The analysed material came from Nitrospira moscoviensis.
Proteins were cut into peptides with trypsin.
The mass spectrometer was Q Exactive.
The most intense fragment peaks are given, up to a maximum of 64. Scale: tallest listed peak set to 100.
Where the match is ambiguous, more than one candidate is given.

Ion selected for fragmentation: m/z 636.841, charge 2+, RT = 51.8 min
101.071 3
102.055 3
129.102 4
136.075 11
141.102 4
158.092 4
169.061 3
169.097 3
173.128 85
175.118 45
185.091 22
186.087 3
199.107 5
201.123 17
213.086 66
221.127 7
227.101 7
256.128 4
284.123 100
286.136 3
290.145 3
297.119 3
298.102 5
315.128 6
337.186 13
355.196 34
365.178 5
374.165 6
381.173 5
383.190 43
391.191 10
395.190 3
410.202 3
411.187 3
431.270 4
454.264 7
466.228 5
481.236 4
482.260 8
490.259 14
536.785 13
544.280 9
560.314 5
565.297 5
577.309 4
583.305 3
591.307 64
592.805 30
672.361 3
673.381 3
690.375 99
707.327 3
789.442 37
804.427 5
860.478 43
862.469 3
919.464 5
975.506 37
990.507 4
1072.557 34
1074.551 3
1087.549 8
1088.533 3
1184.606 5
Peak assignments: 175.118 y1 +R, 290.145 y2 +D, 391.191 y3 +T, 490.259 y4 +V, 591.307 y5 +T, 690.375 y6 +V, 789.442 y7 +V, 860.478 y8 +A, 975.506 y9 +D, 1072.557 y10 +P, 536.785 y10++, 201.123 b2 +SL, 583.305 b6, 158.092 y1-NH3, 374.165 y3-NH3, 672.361 y6-H2O, 395.190 b4-H2O, 466.228 b5-H2O, 565.297 b6-H2O, 173.128 a2, 185.091 PD-CO internal, 213.086 PD internal, 284.123 PDA internal, 286.136 DAV internal, 383.190 PDAV internal, 482.260 PDAVV internal
Best match: SLPDAVVTVTDR
Posterior probability: 99%
PTMs: none | Formula: C54H93N15O20 | Calculated mass: 1271.6721 Da | Matched intensity: 76% | Cleavages seen: 10 of 11 | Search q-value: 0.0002 | Source protein: BolA-like protein (NITMOv2_4089, A0A0K2GHR8) | Protein positions: 14-25 | Protein's organism: Nitrospira moscoviensis | Measured neutral mass: 1271.667 Da | Order not shown by the fragments: S1-L2